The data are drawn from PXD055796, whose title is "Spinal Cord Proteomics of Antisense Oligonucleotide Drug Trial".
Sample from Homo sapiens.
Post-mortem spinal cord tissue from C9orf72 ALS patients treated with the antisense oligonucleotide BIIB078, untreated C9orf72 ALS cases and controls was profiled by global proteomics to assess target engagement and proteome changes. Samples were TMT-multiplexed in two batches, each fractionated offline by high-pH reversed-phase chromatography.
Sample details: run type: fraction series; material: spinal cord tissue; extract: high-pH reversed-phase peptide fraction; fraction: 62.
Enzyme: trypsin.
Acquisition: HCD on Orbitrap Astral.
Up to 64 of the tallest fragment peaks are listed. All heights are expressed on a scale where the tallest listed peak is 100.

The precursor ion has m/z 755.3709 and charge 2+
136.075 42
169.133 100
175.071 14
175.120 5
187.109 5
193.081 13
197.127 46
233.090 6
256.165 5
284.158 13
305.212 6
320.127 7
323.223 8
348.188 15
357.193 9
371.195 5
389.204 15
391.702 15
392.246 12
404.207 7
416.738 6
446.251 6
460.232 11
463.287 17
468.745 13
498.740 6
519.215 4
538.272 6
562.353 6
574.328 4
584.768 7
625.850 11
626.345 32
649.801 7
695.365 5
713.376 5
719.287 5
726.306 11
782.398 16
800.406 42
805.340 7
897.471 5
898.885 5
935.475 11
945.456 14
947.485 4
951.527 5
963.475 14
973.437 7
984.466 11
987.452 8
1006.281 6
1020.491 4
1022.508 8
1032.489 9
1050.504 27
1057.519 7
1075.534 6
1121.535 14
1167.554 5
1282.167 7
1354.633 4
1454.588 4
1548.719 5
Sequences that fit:
#1 [TMTpro]-SAYSSYSAPVSS - 99%
Mods: a TMTpro tag on the N-terminus
Molecular formula: C60[13C]7H101N13[15N]2O24
Share of listed intensity explained: 65%
Bonds covered: 9 of 11
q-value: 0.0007
Organism: Homo sapiens
Precursor neutral mass: 1508.727 Da
Order not shown by the fragments: P9-V10
Fragment matches:
int. PV-CO: 169.133
int. PV: 197.127
immonium Y: 136.075
b5: 800.406
b3: 626.345
b7: 1050.504
b2: 463.287
b5-H2O: 782.398
y4: 389.204
b6: 963.475
b6-H2O: 945.456
y2-H2O: 175.071
b8: 1121.535
int. PVS: 284.158
y2: 193.081
b1: 392.246
a6: 935.475
y5: 460.232
b7-H2O: 1032.489
a7: 1022.508
intact tag: 305.212
int. VS: 187.109
b4-H2O: 695.365
b4: 713.376
y4-H2O: 371.195